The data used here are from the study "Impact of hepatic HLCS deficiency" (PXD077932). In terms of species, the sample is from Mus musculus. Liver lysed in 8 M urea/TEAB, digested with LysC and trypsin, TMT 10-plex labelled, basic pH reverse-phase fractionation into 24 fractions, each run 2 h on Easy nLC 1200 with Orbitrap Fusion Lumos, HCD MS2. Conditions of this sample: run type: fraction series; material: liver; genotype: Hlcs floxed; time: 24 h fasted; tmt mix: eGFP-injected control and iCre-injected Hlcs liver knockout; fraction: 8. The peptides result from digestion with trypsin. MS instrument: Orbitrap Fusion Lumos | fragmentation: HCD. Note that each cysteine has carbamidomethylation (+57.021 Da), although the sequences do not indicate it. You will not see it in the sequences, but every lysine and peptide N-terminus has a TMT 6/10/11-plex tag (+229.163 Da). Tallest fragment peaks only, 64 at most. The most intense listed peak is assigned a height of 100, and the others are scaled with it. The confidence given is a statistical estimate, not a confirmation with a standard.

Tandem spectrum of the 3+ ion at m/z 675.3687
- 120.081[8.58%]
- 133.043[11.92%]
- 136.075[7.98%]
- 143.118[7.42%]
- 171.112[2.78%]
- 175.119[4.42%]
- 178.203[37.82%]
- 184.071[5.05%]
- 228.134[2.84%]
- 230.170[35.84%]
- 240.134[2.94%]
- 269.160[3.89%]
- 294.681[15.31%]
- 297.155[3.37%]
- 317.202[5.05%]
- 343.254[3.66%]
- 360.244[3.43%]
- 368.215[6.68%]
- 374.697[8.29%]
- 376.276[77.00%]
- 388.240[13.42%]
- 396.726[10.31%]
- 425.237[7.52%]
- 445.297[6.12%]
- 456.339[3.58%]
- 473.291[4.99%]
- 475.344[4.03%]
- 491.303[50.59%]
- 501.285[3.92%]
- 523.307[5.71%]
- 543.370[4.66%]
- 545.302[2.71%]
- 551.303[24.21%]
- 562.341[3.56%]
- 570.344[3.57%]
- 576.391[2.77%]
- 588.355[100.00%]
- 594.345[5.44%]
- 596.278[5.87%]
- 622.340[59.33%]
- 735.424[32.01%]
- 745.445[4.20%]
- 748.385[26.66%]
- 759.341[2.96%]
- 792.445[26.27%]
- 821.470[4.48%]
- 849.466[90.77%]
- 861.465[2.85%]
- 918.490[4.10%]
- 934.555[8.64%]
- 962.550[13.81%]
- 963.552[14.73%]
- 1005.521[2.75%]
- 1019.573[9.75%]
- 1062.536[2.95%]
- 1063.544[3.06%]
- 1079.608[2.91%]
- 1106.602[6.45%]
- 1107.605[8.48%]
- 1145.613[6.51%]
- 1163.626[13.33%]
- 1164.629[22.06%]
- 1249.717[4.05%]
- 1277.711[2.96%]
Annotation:
mz,ion
376.276,y1
491.303,y2
588.355,y3
294.681,y3^2
748.385,y4
374.697,y4^2
861.465,y5
918.490,y6
1005.521,y7
1062.536,y8
317.202,b1
388.240,b2
551.303,b3
622.340,b4
735.424,b5
792.445,b6
849.466,b7
962.550,b8
1019.573,b9
1106.602,b10
1163.626,b11
473.291,y2-H2O
570.344,y3-H2O
1145.613,b11-H2O
360.244,a2
523.307,a3
594.345,a4
821.470,a7
934.555,a8
143.118,internal LG-CO
171.112,internal LG
228.134,internal LGG
133.043,immonium C(cam)
136.075,immonium Y
230.170,tag ion
963.552,b8+i
1063.544,y8+i
1107.605,b10+i
Likeliest peptide: SAYALGGLGSGICPN(deam)K 0.99
Elemental formula: C83[13C]8H148N20[15N]2O27S; Calculated monoisotopic mass: 2023.0814 Da; Mass error: +1.4 ppm; Explained intensity: 81%; Bond coverage: 15 of 15; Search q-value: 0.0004; Source protein: Carbamoyl-phosphate synthase [ammonia], mitochondrial (Cps1, Q8C196); Protein positions: 588-603; Species: Mus musculus; Measured neutral mass: 2023.084 Da; Order not shown by the fragments: none